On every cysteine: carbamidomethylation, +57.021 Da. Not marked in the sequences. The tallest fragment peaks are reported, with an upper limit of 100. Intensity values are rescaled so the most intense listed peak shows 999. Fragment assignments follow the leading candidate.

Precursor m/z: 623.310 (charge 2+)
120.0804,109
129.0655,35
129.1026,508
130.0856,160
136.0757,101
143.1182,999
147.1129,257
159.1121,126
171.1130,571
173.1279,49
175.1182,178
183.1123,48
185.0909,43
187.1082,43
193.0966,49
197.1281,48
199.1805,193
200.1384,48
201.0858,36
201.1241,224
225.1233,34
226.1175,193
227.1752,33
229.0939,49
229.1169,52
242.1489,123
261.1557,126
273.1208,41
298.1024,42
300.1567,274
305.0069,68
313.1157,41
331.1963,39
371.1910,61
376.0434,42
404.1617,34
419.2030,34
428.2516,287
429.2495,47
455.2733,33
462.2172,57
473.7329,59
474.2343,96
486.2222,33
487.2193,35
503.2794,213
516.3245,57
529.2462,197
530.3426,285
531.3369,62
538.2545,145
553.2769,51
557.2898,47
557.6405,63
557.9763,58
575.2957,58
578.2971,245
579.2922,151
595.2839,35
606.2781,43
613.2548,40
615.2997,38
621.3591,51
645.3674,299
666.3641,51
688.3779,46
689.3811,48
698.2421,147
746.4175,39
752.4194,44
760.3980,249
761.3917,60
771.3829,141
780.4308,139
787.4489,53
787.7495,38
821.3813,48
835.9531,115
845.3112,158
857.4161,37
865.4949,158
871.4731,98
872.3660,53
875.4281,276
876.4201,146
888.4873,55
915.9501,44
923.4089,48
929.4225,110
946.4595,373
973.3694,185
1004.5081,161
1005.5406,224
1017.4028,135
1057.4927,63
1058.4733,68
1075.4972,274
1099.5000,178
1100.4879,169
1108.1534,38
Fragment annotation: y1-H2O = 129.1026, y1-NH3 = 130.0856, a2 = 143.1182, y1 = 147.1129, b2 = 171.1130, int(EA) = 201.0858, y2 = 261.1557, b3 = 300.1567, b4 = 371.1910, y8^2+ = 473.7329, b5 = 486.2222, y9-H2O^2+ = 529.2462, y4 = 530.3426, y9^2+ = 538.2545, y5 = 645.3674, y6 = 760.3980, y7-H2O = 857.4161, b8 = 872.3660, y7 = 875.4281, y8-NH3 = 929.4225, y8 = 946.4595, y9-H2O = 1057.4927, y9-NH3 = 1058.4733, y9 = 1075.4972, b10 = 1099.5000
Proposed peptides:
#1 GIEADDDRLNK (probable)
Modified residues: none
Share of listed intensity explained: 47%
Source protein: Large ribosomal subunit protein P2 (RPLP2, P05387)
Species: Homo sapiens
Neutral mass: 1244.605 Da

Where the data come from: Organism of origin: Homo sapiens. Fragmented by HCD.